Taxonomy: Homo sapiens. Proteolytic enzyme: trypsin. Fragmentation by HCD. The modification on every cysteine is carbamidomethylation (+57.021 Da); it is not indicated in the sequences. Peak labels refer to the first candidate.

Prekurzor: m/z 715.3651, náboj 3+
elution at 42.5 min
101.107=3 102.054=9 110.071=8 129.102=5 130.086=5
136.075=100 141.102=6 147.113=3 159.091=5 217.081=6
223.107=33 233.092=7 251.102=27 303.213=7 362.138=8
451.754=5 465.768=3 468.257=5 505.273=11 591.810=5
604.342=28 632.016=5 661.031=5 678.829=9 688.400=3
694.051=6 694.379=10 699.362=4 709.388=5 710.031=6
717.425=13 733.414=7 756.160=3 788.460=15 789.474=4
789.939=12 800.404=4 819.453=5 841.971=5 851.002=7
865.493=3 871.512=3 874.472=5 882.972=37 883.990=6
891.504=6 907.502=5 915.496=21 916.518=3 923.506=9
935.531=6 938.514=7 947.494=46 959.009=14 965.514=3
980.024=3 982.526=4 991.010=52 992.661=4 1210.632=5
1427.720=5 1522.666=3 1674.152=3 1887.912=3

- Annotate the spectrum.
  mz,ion
147.113,y1
303.213,y2
505.273,y4
604.342,y5
717.425,y6
788.460,y7
468.257,y8++
789.939,y13++
882.972,y15++
947.494,y16++
991.010,y17++
251.102,b2
129.102,y1-H2O
130.086,y1-NH3
915.496,y16-CH4SO++
959.009,y17-CH4SO++
233.092,b2-H2O
362.138,b3-H2O
223.107,a2
217.081,SE internal
101.107,Imm-K
102.054,Imm-E
136.075,Imm-Y

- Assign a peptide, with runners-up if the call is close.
  YSEGEIRFNLM[+15.9949]AIVSDRK (high)

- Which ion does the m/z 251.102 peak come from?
  m/z 251.102 = b2; the first 2 residues (YS), charge 1+.

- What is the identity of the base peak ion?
  m/z 136.075 is assigned as Imm-Y, that is, the immonium ion of tyrosine.